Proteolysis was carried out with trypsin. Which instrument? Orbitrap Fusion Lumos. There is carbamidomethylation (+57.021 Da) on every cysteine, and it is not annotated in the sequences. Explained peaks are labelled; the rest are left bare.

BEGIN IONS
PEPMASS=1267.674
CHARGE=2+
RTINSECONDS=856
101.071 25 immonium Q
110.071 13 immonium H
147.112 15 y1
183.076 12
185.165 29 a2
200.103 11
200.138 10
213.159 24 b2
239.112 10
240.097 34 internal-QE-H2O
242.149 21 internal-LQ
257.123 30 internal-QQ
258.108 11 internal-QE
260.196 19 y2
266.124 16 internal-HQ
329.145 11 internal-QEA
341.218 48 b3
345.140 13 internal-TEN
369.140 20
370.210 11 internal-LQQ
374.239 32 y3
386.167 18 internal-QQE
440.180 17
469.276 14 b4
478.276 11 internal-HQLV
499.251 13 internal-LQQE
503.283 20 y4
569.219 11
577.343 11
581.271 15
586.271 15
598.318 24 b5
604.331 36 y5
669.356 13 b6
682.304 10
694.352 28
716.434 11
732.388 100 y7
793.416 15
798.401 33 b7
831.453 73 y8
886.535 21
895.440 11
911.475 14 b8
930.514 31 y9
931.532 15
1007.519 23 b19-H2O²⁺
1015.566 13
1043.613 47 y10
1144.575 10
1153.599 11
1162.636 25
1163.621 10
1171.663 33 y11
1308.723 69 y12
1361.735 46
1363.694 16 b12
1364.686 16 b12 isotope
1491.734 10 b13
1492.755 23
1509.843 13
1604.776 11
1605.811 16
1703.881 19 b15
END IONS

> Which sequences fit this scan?
VLQQEAEIDSIHQLVVGATENIK (prob. 0.99)